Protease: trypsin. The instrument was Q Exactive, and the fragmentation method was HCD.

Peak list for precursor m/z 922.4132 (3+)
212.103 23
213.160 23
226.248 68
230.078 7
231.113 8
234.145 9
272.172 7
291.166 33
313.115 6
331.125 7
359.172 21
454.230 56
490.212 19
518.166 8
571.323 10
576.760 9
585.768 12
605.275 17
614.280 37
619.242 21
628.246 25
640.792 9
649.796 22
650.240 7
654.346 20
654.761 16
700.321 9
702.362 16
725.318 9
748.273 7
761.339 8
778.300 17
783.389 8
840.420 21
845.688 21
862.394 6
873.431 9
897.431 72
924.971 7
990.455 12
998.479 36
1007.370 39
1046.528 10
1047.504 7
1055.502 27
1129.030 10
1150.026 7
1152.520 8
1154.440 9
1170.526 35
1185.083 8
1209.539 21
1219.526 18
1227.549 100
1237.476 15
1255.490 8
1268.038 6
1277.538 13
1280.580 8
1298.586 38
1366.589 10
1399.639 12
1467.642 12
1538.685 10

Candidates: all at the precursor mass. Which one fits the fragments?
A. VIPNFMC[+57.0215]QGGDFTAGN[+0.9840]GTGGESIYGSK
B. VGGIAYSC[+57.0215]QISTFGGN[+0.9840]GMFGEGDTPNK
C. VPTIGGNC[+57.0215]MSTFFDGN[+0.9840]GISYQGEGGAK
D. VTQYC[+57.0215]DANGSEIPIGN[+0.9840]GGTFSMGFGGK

The answer is A, VIPNFMC[+57.0215]QGGDFTAGN[+0.9840]GTGGESIYGSK. Count of matched b and y ions: 25 for A, 2 for B, 0 for C and 0 for D.

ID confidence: 0.99
Annotated peaks:
| m/z | ion |
|---|---|
| 1227.549 | y13 |
| 897.431 | y9 |
| 454.230 | y4 |
| 1298.586 | y14 |
| 614.280 | y13²⁺ |
| 998.479 | y10 |
| 1170.526 | y12 |
| 291.166 | y3 |
| 1055.502 | y11 |
| 212.103 | internal PN |
| 213.160 | b2 |
| 649.796 | y14²⁺ |
| 1209.539 | y13-H2O |
| 359.172 | internal PNF |
| 654.346 | y6 |
| 490.212 | internal PNFM |
| 1219.526 | b11 |
| 778.300 | internal PNFMC[+57.0215]Q |
| 605.275 | y13-H2O²⁺ |
| 702.362 | b6 |
| 1399.639 | y15 |
| 990.455 | b8 |
| 1467.642 | b13 |
| 585.768 | y12²⁺ |
| 1366.589 | b12 |
| 1538.685 | b14 |
| 571.323 | b5 |
| 576.760 | y12-H2O²⁺ |
| 640.792 | y14-H2O²⁺ |
| 700.321 | y15²⁺ |
| 234.145 | y2 |
| 783.389 | y7 |
| 1152.520 | y12-H2O |
| 1280.580 | y14-H2O |
| 331.125 | internal GN[+0.9840]GT |
| 650.240 | internal PNFMC[+57.0215] |
| 230.078 | internal GGD |
| 1268.038 | y25-H2O²⁺ |
| 862.394 | b7 |